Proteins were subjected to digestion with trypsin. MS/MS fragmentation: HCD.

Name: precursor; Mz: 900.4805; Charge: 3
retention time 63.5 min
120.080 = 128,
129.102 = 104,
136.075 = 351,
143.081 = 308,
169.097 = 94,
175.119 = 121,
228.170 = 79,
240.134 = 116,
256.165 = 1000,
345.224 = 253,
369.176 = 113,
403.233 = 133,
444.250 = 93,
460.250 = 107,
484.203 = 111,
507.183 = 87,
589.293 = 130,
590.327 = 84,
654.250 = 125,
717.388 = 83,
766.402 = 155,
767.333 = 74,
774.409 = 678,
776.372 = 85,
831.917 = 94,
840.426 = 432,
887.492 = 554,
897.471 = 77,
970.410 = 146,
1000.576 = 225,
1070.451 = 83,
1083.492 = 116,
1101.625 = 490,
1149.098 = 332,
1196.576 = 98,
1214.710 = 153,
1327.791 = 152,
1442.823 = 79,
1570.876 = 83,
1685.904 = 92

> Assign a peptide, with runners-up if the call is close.
[+43.0058]-VIFPAAEDKDQDLITIIGKEDAVR
P(correct): 99%

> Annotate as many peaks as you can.
256.165 -> b2, 774.409 -> y7, 887.492 -> y8, 1101.625 -> y10, 1149.098 -> y21 2+, 143.081 -> b1, 345.224 -> y3, 1000.576 -> y9, 766.402 -> y21 3+, 1214.710 -> y11, 1327.791 -> y12, 403.233 -> b3, 589.293 -> y5, 120.080 -> immonium F, 175.119 -> y1, 240.134 -> int PAA, 369.176 -> int PAAE, 484.203 -> int PAAED, 460.250 -> y4, 169.097 -> int PA, 444.250 -> y8 2+, 1685.904 -> y15, 717.388 -> y6, 1570.876 -> y14, 228.170 -> a2, 1442.823 -> y13